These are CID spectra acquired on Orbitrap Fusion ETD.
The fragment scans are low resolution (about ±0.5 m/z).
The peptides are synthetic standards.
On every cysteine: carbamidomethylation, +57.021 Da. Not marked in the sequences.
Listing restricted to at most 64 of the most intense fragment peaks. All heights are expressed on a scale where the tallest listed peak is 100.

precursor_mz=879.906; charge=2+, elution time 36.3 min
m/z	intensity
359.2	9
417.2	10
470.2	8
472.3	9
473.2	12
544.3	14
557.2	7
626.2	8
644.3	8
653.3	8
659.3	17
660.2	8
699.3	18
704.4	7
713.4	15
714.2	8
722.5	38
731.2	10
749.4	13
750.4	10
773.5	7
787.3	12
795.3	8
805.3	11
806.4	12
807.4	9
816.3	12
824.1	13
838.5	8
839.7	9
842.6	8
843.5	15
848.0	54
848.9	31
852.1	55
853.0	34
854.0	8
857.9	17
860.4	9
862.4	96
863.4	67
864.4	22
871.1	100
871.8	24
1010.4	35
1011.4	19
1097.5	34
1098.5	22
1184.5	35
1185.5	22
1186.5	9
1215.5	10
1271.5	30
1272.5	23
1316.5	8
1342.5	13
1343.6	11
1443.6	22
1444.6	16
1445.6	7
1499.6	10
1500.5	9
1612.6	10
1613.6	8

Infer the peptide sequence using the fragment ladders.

The precursor sits at m/z 879.906 with charge 2+, so the neutral mass is 1757.797 Da.

Here is the y series, read from the C-terminus and starting from water plus a proton (19.018):
y? 359.2: +340.2 = a gap, left open
y? 473.2: +114.0 = N
y? 544.3: +71.1 = A
y? 659.3: +115.0 = D
y? 806.4: +147.1 = perhaps F, or M(+15.99)
y? 863.4: +57.0 = G
y? 1010.4: +147.0 = F
y? 1097.5: +87.1 = S
y? 1184.5: +87.0 = S
y? 1271.5: +87.0 = S
y? 1342.5: +71.0 = A
y? 1443.6: +101.1 = T
From the final y ion to the full peptide (MH+): 315.2 = possibly E + W (order not shown)

From the N-terminus, the b series, with one proton (1.007) as its origin:
b? 417.2: +416.2 = a gap, left open
b? 749.4: +332.2 = a gap, left open
b? 1215.5: +466.1 = a gap, left open
b? 1499.6: +284.1 = possibly F + H, or H + M(+15.99), or K/Q + R (order not shown)
b? 1612.6: +113.0 = L/I
From the final b ion to the whole peptide (MH+ minus water): 128.2 = K/Q

b 1499.6 plus y 359.2 differs from the neutral mass plus two protons by 99.0 = V

These steps get as far as <gap 315.2>TASSSFG<gap 147.1>DANVL(K/Q), leaving the gaps open. I and L are not distinguished.

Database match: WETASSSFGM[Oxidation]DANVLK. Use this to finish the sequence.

WE weighs 315.122, for the gap of 315.2.
M[Oxidation] weighs 147.035, for the gap of 147.1.
Peptide mass: 1757.793 Da (calculated).

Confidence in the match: 99%
Peak assignments:
359.2 y3
417.2 b3
470.2 b4-H2O
473.2 y4
544.3 y5
557.2 b5-H2O
644.3 b6-H2O
659.3 y6
660.2 y6 13C
713.4 y14-H2O²⁺
722.5 y14²⁺
731.2 b7-H2O
749.4 b7
787.3 y15²⁺
806.4 y7
863.4 y8
864.4 y8 13C
871.1 prec-H2O²⁺
1010.4 y9
1011.4 y9 13C
1097.5 y10
1098.5 y10 13C
1184.5 y11
1185.5 y11 13C
1215.5 b11
1271.5 y12
1272.5 y12 13C
1342.5 y13
1343.6 y13 13C
1443.6 y14
1444.6 y14 13C
1499.6 b14
1500.5 b14 13C
1612.6 b15
1613.6 b15 13C